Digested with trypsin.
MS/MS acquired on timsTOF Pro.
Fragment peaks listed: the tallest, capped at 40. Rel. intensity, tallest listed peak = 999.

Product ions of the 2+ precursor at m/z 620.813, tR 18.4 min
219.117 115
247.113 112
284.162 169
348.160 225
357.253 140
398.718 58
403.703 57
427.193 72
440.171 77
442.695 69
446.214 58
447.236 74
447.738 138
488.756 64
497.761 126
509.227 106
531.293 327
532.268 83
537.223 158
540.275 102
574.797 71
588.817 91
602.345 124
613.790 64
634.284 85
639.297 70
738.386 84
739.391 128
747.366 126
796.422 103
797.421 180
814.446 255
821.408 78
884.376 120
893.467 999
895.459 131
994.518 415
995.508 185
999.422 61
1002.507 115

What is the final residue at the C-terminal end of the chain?
K, that is, lysine.

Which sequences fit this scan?
M(ox)VTPGHAC(pam)PIK, probability 99%

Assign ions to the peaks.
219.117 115 a2
247.113 112 b2
284.162 169 b3-CH4SO
348.160 225 b3
357.253 140 y3
398.718 58 unassigned
403.703 57 unassigned
427.193 72 b4-H2O
440.171 77 int(GHAC(pam))
442.695 69 b8++
446.214 58 unassigned
447.236 74 y8++
447.738 138 unassigned
488.756 64 y9-H2O++
497.761 126 y9++
509.227 106 unassigned
531.293 327 y4
532.268 83 unassigned
537.223 158 int(PGHAC(pam))
540.275 102 unassigned
574.797 71 unassigned
588.817 91 precursor-CH4SO++
602.345 124 y5
613.790 64 unassigned
634.284 85 int(PGHAC(pam)P)
639.297 70 b6
738.386 84 unassigned
739.391 128 y6
747.366 126 unassigned
796.422 103 y7
797.421 180 unassigned
814.446 255 unassigned
821.408 78 unassigned
884.376 120 b8
893.467 999 y8
895.459 131 unassigned
994.518 415 y9
995.508 185 unassigned
999.422 61 unassigned
1002.507 115 unassigned

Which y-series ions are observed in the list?
y3, y4, y5, y6, y7, y8 and y9.

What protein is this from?
Fructose-bisphosphate aldolase C (ALDOC, P09972), residues 233 to 243.

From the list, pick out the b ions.
b2, b3, b6 and b8.